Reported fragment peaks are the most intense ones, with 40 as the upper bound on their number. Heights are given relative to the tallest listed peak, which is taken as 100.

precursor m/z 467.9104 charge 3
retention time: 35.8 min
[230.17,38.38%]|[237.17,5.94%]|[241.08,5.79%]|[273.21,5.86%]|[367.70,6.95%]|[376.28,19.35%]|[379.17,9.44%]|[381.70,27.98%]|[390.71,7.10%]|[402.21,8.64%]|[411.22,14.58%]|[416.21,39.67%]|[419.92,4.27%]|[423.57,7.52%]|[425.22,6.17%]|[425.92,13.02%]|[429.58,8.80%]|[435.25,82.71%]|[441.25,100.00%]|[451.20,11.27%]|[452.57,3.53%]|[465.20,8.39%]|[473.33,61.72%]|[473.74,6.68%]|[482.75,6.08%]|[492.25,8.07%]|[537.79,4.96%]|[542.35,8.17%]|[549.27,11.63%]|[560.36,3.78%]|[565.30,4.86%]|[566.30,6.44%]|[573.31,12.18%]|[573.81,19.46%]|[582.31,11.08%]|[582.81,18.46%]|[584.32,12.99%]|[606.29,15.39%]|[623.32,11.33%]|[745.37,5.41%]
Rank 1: [+229.1629]-C[+45.9877]LGGRS[+79.9663]PK[+229.1629], 99%
Elemental formula: C50[13C]8H103N14[15N]2O17PS2
Calculated monoisotopic mass: 1400.7075 Da
Error: +1.3 ppm
Backbone bonds with an ion: 7 of 7
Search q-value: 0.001
Measured neutral mass: 1400.709 Da
Interpreted peaks: {"435.25": "precursor-H3PO4+++", "473.33": "y2+", "416.21": "b6-H3PO4++", "230.17": "whole tag", "381.70": "b5++", "376.28": "y1+", "606.29": "b4+", "549.27": "b3+", "379.17": "b1+", "465.20": "b6++", "542.35": "y3-H3PO4+", "492.25": "b2+", "237.17": "y2++", "745.37": "b5-NH3+"}

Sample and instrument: Material from Mus musculus was analysed. The sample: strain: C57BL/6J; material: quadriceps muscle; extract: TiO2 phosphopeptide enrichment (acetyl-lysine flow-through); sex: male; mixed groups: young, aged, aged + Corylin, pooled reference. Enzyme: trypsin. Acquired on Orbitrap Fusion Lumos.